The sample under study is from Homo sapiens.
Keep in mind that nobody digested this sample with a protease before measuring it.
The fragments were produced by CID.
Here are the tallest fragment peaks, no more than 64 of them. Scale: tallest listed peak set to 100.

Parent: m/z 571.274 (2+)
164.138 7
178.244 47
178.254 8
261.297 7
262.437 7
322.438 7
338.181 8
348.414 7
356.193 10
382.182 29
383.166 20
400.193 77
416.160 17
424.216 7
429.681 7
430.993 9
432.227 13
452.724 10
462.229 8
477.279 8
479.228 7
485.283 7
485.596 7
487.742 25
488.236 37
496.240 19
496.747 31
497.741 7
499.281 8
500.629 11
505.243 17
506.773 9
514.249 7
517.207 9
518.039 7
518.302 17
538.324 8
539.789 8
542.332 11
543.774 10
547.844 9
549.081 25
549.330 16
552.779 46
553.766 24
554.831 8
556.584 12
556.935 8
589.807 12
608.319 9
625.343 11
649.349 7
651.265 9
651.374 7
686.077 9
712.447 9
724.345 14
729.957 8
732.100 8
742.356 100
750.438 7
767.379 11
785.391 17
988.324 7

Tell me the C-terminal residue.
Methionine, i.e. M.

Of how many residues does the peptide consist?
The peptide is 9 residues long.

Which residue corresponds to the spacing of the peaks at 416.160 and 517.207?
A difference of 101.047 is observed; it matches threonine (T), residue mass 101.048.

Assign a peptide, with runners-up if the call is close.
QRDPKTHEM (confidence 0.99)

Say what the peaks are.
742.356: y6
400.193: b3
488.236: b8-NH3 2+
496.747: b8 2+
382.182: b3-H2O
487.742: b8-H2O 2+
383.166: b3-NH3
416.160: y3
724.345: y6-H2O
432.227: b7 2+
625.343: b5
517.207: y4
608.319: b5-NH3